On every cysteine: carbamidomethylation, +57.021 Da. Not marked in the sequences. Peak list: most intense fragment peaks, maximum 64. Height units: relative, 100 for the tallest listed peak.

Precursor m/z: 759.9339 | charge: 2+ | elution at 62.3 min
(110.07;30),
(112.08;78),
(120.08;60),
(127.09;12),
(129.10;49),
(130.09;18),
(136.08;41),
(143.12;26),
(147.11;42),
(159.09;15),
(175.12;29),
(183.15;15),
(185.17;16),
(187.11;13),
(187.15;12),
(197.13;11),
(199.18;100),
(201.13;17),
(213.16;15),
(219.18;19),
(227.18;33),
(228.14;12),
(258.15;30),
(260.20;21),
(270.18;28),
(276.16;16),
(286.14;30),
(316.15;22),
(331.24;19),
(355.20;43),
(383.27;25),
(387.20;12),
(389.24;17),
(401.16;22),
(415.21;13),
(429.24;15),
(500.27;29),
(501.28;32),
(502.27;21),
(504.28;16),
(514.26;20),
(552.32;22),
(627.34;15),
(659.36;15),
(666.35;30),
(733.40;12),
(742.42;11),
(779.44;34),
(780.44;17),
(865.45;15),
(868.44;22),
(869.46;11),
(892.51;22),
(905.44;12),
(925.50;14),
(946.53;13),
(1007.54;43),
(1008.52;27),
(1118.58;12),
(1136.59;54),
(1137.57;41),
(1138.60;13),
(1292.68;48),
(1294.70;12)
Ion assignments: 147.11 (y1), 276.16 (y2), 389.24 (y3), 552.32 (y4), 666.35 (y5), 779.44 (y6), 892.51 (y7), 1007.54 (y8), 504.28 (y8++), 1136.59 (y9), 1292.68 (y10), 227.18 (b2), 383.27 (b3), 627.34 (b5), 129.10 (y1-H2O), 130.09 (y1-NH3), 258.15 (y2-H2O), 1118.58 (y9-H2O), 199.18 (a2), 136.08 (Y immonium)
Best hit: ILK[+27.9949]EDILNYLEK
Match confidence: 90%
Alternative assignments: none in contention
Modified residues: formylation on K3
Formula: C70H115N15O22
Theoretical neutral mass: 1517.8341 Da
Precursor mass error: +12.6 ppm
Intensity explained: 41%
Backbone bonds with an ion: 10 of 11
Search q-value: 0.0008
Protein match: Lipoamide acyltransferase component of branched-chain alpha-keto acid dehydrogenase complex, mitochondrial (DBT, P11182)
Order not fixed by the main ion series: none

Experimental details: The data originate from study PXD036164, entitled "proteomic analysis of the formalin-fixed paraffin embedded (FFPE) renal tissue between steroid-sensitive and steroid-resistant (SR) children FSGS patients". Organism(s): Homo sapiens. Sample details: material: kidney biopsy, formalin-fixed paraffin-embedded; clinical group: focal segmental glomerulosclerosis (children). enzyme=trypsin. Spectra were acquired by HCD fragmentation; the instrument was Q Exactive HF.